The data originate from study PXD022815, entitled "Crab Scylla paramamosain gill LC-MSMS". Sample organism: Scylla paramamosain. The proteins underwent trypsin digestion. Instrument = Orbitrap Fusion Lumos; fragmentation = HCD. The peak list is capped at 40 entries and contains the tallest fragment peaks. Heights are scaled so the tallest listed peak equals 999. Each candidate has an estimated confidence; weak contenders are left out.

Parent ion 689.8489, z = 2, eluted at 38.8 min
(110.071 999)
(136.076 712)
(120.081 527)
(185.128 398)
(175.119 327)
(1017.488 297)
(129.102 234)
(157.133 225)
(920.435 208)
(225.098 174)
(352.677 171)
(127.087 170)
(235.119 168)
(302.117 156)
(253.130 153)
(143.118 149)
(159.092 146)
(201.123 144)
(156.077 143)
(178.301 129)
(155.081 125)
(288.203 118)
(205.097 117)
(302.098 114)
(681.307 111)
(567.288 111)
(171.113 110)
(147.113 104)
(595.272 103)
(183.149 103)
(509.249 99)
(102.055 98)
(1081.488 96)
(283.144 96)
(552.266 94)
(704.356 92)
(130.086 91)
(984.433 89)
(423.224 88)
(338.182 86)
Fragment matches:
* 147.113 = y1
* 423.224 = y3
* 552.266 = y4
* 681.307 = y5
* 984.433 = y8
* 1081.488 = y9
* 185.128 = b2
* 129.102 = y1-H2O
* 130.086 = y1-NH3
* 920.435 = y8-CH4SO
* 1017.488 = y9-CH4SO
* 157.133 = a2
* 302.117 = internal-PGM[Oxidation]
* 102.055 = imm. E
* 120.081 = imm. F
Candidates:
#1 IAIPGM[Oxidation]VEEFEK (very strong, 99%)
Modified residues: oxidation on M6
Calculated mass: 1377.6850 Da
Precursor error: -1.3 ppm
Share of listed intensity explained: 37%
Backbone bonds with an ion: 7 of 11
Measured neutral mass: 1377.683 Da
Order not fixed by the main ion series: I1-A2, G5-V7, F10-E11